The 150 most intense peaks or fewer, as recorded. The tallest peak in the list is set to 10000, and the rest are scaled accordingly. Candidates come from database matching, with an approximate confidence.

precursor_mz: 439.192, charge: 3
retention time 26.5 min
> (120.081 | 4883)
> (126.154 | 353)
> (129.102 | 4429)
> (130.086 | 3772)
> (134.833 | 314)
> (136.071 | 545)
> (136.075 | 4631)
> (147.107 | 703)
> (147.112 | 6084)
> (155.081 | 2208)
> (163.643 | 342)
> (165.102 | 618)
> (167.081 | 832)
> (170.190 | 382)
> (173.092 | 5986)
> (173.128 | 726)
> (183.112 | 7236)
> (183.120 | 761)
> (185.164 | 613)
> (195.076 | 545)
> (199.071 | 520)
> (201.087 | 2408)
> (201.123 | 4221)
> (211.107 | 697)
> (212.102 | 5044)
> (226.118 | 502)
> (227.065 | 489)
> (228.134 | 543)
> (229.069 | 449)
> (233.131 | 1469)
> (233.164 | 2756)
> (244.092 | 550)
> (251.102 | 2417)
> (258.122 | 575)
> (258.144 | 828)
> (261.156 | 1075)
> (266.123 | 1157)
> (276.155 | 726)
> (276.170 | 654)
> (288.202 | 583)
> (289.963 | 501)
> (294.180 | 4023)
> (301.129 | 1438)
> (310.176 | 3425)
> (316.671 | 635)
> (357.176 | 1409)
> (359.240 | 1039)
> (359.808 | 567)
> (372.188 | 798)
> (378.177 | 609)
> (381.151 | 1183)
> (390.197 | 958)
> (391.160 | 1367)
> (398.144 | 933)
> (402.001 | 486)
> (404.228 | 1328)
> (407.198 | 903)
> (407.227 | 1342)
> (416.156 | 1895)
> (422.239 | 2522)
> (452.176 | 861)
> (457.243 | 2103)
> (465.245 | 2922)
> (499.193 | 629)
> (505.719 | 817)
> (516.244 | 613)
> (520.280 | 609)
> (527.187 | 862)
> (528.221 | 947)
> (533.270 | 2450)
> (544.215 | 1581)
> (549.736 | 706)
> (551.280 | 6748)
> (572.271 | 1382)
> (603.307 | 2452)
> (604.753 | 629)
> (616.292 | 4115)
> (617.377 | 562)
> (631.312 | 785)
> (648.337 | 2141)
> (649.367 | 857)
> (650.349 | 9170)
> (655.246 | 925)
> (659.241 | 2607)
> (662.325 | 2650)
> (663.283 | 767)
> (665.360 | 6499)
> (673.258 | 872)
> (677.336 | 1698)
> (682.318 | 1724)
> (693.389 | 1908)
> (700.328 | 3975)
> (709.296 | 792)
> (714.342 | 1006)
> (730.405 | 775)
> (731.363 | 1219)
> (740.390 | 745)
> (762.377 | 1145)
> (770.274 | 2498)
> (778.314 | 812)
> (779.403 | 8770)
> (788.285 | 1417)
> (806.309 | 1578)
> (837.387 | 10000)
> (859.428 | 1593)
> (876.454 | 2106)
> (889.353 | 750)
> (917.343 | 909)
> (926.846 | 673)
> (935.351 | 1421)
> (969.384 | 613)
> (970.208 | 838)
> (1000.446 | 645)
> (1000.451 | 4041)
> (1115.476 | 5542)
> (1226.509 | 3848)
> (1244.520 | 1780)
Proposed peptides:
- AEDYHQDFYK | 0.99
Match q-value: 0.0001 | Protein match: Peptide methionine sulfoxide reductase MsrA 1 (msrA1, P0A081) | Location: 140-149 | Neutral mass: 1314.554 Da
Assigned peaks:
147.11 y1
310.18 y2
457.24 y3
572.27 y4
700.33 y5
837.39 y6
1000.45 y7
1115.48 y8
1244.52 y9
201.09 b2
129.10 y1-H2O
130.09 y1-NH3
682.32 y5-H2O
1226.51 y9-H2O
173.09 a2
381.15 int. HQD
391.16 int. QDF
416.16 int. DYH
528.22 int. HQDF
544.22 int. DYHQ
120.08 imm(F)
136.08 imm(Y)

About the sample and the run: Organism: Staphylococcus aureus. The sample: extract: insoluble protein fraction, trypsin digest. Peptides were produced with trypsin as the protease. Source instrument: Q Exactive.